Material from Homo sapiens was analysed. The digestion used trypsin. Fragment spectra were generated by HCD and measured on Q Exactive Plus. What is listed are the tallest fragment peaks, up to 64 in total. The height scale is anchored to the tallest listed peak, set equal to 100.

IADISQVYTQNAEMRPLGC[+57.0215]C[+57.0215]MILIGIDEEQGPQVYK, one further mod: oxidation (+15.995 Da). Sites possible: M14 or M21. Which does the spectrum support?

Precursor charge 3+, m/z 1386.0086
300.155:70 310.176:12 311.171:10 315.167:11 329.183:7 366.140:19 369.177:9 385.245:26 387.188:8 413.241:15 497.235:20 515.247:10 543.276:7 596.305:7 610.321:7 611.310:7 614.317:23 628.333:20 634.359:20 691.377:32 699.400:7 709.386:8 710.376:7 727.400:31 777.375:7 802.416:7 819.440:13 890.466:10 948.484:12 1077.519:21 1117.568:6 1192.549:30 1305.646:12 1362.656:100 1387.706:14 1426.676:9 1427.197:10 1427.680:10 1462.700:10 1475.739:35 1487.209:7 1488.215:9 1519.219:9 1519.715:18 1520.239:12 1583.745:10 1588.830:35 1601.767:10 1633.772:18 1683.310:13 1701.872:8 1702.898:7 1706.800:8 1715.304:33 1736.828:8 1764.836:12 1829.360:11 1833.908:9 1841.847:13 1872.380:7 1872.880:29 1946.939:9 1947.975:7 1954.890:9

Take b15 at 1736.828 and b16 at 1833.908: this evidence fits M14 and not M21. IADISQVYTQNAEM[+15.9949]RPLGC[+57.0215]C[+57.0215]MILIGIDEEQGPQVYK, modified at M14.

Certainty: strong, 85%
Could also be: IADISQVYTQNAEMRPLGC[+57.0215]C[+57.0215]M[+15.9949]ILIGIDEEQGPQVYK (very weak, 15%)
Explained peaks, taking the likeliest candidate:
1362.66 → y12
300.16 → b3
1588.83 → y14
1475.74 → y13
1715.30 → y29^2
691.38 → y6
727.40 → b7
1192.55 → y10
1872.88 → y32^2 isotope
385.25 → a4
1077.52 → y9
634.36 → y5
628.33 → b6
1633.77 → y28^2
1519.72 → y26^2 isotope
413.24 → b4
1683.31 → y29-64^2
819.44 → y7
948.48 → y8
310.18 → y2
1764.84 → y30^2
1305.65 → y11
315.17 → SQV internal
311.17 → ISQ-18 internal
890.47 → b8
1601.77 → y28-64^2
1833.91 → b16
1519.22 → y26^2
1426.68 → y24^2
387.19 → ADIS internal
1736.83 → b15
1706.80 → y29-17^2
709.39 → b7-18
1872.38 → y32^2
610.32 → b6-18
329.18 → ISQ internal
699.40 → a7
710.38 → b7-17
611.31 → b6-17
802.42 → y7-17